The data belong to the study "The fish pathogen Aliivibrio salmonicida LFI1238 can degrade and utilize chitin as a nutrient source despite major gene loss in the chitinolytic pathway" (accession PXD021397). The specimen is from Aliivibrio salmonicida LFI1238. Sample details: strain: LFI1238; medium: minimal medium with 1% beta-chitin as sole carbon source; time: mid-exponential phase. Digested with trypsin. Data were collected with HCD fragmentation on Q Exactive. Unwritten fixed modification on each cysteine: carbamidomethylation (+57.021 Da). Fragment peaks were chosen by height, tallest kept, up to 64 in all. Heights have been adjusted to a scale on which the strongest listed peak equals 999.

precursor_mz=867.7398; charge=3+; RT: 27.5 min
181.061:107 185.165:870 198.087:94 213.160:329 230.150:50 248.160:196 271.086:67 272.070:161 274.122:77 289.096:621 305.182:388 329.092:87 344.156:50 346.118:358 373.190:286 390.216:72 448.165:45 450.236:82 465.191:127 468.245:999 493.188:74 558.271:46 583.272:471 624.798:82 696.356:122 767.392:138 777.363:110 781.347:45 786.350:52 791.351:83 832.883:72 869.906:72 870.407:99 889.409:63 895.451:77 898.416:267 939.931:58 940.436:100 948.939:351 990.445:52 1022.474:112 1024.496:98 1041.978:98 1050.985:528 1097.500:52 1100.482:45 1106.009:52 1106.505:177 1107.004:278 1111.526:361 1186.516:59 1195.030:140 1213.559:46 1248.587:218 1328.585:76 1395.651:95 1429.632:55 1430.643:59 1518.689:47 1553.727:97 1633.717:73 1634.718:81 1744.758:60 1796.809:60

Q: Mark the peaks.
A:
- y2, 248.160
- y3, 305.182
- y4, 468.245
- y5, 583.272
- y6, 696.356
- y7, 767.392
- y8, 895.451
- y9, 1024.496
- y10, 1111.526
- y11, 1248.587
- y11^2+, 624.798
- y12, 1395.651
- y14, 1553.727
- y14^2+, 777.363
- y16^2+, 869.906
- y17^2+, 898.416
- y18^2+, 948.939
- y19^2+, 1022.474
- y20^2+, 1050.985
- y22^2+, 1195.030
- b2, 213.160
- b3, 373.190
- b5, 558.271
- y2-H2O, 230.150
- y4-H2O, 450.236
- y15-NH3^2+, 832.883
- y17-H2O^2+, 889.409
- y18-H2O^2+, 939.931
- y20-H2O^2+, 1041.978
- y21-H2O^2+, 1106.009
- y21-NH3^2+, 1106.505
- y22-NH3^2+, 1186.516
- a2, 185.165
- int. IC, 274.122
- int. CQ, 289.096
- int. TGGQ, 344.156
- int. CQG, 346.118
- int. CQGF, 493.188
- y16^2+ 13C, 870.407
- y18-H2O^2+ 13C, 940.436
- y21-NH3^2+ 13C, 1107.004

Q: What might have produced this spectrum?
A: VICQGFTGGQGTFHSEQAIDYGTK, 0.99

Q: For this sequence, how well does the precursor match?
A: m/z (calc) = 867.7395; error = +0.4 ppm.